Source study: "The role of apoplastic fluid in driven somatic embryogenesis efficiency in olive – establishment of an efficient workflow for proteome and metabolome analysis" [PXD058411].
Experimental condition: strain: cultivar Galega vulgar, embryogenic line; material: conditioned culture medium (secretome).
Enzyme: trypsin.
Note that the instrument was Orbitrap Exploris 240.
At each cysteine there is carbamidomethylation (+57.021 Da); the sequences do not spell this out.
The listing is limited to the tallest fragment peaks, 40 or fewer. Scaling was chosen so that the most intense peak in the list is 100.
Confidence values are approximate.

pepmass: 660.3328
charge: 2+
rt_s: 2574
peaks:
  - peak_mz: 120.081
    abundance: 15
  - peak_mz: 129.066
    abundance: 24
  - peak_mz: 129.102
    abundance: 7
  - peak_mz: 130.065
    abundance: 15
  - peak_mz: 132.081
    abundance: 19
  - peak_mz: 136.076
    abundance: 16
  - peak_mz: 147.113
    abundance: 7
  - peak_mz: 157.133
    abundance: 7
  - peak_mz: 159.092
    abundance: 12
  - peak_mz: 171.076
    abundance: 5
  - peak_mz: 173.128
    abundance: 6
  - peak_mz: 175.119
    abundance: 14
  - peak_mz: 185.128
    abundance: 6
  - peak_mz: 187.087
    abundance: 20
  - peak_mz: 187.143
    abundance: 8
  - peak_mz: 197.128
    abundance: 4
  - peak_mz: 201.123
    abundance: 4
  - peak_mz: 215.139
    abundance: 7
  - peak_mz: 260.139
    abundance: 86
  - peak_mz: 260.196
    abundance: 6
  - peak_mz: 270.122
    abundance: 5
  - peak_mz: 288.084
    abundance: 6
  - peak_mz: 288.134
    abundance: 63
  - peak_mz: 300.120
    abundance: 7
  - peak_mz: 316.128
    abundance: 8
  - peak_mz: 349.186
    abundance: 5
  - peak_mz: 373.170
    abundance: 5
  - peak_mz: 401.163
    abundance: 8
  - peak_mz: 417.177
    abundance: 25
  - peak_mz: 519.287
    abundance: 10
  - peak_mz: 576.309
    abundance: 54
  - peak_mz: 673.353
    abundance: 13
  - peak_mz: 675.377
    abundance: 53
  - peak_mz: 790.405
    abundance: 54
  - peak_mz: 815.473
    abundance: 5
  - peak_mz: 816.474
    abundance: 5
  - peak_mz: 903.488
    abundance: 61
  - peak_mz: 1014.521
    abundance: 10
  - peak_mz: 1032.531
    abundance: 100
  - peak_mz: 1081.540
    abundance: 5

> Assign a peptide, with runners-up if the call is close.
TWELDVGGLSSR
Probability: 99%
Not ruled out: none

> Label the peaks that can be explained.
  159.092 W immonium
  173.128 int(LS-CO)
  175.119 y1+
  201.123 int(LS)
  260.139 a2+
  270.122 b2-H2O+
  288.134 b2+
  316.128 int(WE)
  349.186 y3+
  417.177 b3+
  519.287 y5+
  576.309 y6+
  675.377 y7+
  790.405 y8+
  903.488 y9+
  1014.521 y10-H2O+
  1032.531 y10+

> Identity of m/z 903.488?
What appears at m/z 903.488 is y9+, namely the last 9 residues (LDVGGLSSR), charge 1+.